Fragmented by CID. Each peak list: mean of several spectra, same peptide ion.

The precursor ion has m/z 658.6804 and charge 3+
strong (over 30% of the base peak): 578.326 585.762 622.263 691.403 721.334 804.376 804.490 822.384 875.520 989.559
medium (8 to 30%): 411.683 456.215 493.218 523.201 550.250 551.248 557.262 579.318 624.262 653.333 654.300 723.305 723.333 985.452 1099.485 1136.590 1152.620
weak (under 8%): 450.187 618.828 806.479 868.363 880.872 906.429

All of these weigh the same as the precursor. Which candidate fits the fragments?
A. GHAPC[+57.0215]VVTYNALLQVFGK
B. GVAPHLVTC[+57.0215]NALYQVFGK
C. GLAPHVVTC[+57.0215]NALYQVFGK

Candidate A, GHAPC[+57.0215]VVTYNALLQVFGK.

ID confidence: 99%
Matched peaks:
ion	m/z
internal TYNA	450.19
internal PC[+57.0215]VV	456.22
b9++	493.22
b5	523.20
b10++	550.25
internal PC[+57.0215]VVT	557.26
y5	578.33
b11++	585.76
y11-NH3++	618.83
b6	622.26
y6	691.40
b7	721.33
b8-H2O	804.38
y7	804.49
b8	822.38
y8	875.52
b9	985.45
y9	989.56
b10	1099.49
y10	1152.62